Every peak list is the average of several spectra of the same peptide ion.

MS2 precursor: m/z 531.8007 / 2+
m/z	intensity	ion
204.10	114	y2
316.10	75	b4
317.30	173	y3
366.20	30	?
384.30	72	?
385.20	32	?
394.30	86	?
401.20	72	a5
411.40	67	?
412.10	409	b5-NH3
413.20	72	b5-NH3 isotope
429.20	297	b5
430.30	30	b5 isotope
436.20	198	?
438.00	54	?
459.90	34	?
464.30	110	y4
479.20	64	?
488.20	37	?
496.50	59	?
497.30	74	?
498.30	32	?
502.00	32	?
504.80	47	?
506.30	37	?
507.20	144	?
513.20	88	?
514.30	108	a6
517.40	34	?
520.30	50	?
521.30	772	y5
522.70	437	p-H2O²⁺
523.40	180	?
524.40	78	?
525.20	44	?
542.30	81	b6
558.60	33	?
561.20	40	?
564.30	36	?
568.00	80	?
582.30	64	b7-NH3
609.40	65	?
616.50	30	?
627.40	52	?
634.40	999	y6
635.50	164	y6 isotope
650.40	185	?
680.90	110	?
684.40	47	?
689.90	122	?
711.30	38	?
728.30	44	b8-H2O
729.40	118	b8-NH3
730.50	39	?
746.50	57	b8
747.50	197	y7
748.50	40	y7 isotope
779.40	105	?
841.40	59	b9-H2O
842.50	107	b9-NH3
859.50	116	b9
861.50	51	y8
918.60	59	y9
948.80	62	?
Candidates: {"SGGNILGFLGK": "near certain, 99%"}
Modifications: none; Chemical formula: C48H79N13O14; Intensity explained: 65%; Protein match: Tetratricopeptide repeat protein 1 (tpr1, O42668); Order not shown by the fragments: S1-G2, G10-K11

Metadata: Sample origin: Schizosaccharomyces pombe. Precursors were fragmented using CID. Low-resolution MS/MS; allow 0.5 m/z on fragment masses.